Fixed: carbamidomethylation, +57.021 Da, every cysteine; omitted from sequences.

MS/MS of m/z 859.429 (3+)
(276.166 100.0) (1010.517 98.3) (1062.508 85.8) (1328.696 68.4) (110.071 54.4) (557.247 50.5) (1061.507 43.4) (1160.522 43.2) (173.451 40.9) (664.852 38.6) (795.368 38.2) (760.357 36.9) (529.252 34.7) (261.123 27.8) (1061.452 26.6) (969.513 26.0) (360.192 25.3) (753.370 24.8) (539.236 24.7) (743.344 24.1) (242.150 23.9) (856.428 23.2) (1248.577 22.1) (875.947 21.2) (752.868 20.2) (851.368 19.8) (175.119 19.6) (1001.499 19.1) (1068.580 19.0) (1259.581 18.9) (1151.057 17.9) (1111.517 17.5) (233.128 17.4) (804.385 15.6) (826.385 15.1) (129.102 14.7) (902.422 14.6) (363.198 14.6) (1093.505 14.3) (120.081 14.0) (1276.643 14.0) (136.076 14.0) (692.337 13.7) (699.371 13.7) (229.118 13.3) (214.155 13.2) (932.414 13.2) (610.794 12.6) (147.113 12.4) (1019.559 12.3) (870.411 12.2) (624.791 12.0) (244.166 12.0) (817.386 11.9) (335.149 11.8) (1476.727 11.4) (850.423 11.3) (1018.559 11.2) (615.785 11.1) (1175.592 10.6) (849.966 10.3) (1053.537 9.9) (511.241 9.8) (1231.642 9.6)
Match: GGAFSHPATPSTHPYVLLNHTDTR (0.90)
Modifications: none
Cleavages seen: 11 of 23
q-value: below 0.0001
Order not fixed by the main ion series: G1-H6, P7-T9, P10-T12, N19-D22
Fragment matches:
y1: 175.119
y2: 276.166
y6: 743.344
y7: 856.428
y8: 969.513
y9: 1068.580
y10: 1231.642
y11: 1328.696
y11++: 664.852
y15++: 875.947
y18++: 1010.517
b6: 557.247
b9: 826.385
b12: 1111.517
b13: 1248.577
b13++: 624.791
b16++: 804.385
b22++: 1151.057
b6-H2O: 539.236
b12-H2O: 1093.505
b13-H2O++: 615.785
a6: 529.252
int. PY-CO: 233.128
int. PY: 261.123
int. PYV: 360.192
imm H: 110.071
imm F: 120.081
imm Y: 136.076

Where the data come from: Organisms in this study: Sulfurospirillum multivorans and Sulfurospirillum cavolei NBRC 109482. Sample details: material: cells; extract: crude extract, short SDS gel cleanup. The digestion used trypsin. Spectra were acquired by HCD fragmentation; the instrument was Orbitrap Fusion.